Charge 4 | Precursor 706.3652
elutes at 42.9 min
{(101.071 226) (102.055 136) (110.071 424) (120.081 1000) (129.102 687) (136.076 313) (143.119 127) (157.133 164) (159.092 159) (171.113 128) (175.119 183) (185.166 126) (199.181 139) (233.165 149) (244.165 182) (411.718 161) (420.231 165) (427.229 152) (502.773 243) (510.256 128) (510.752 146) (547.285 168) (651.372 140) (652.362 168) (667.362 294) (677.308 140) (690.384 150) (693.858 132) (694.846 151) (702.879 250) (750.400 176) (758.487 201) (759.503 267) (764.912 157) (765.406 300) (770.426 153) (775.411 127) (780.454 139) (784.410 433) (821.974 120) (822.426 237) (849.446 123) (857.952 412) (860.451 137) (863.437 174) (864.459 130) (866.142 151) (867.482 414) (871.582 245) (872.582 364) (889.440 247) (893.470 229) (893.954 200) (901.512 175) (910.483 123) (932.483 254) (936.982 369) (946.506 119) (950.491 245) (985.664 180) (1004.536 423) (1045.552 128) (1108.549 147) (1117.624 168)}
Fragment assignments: {"120.081": "imm(F)", "784.410": "y13²⁺", "110.071": "imm(H)", "1004.536": "y9", "867.482": "y8", "857.952": "y14²⁺", "936.982": "y16²⁺", "136.076": "imm(Y)", "765.406": "b6", "667.362": "y6", "932.483": "b8-H2O", "702.879": "y12²⁺", "950.491": "b8", "502.773": "y9²⁺", "822.426": "b7", "893.470": "y15²⁺", "101.071": "imm(Q)", "175.119": "y1", "1117.624": "y10", "652.362": "y11²⁺", "157.133": "a2", "411.718": "b7²⁺", "159.092": "imm(W)", "1108.549": "b10", "510.752": "b9-NH3²⁺", "651.372": "b5", "780.454": "y7", "171.113": "internal-AV", "510.256": "b9-H2O²⁺", "143.119": "internal-AV-CO", "775.411": "y13-H2O²⁺", "849.446": "y14-NH3²⁺"}
Hits:
#1 ALRYFNGQSAFYTWLHSIAVNHAR (confidence 99%)
Modifications: none; Molecular formula: C131H188N38O33; Calculated mass: 2821.4201 Da; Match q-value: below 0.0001; Organism: Akkermansia muciniphila; Measured neutral mass: 2821.432 Da; Order not shown by the fragments: A1-F5, A19-A23

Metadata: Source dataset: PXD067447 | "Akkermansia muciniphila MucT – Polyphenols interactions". Taxonomy: Akkermansia muciniphila ATCC BAA-835. Sample details: strain: MucT (ATCC BAA-835); material: cells; medium: basal medium; treatment: vehicle control; time: 12 h. Proteins were proteolysed with trypsin. Fragmentation by HCD; spectra measured on Orbitrap Exploris 480.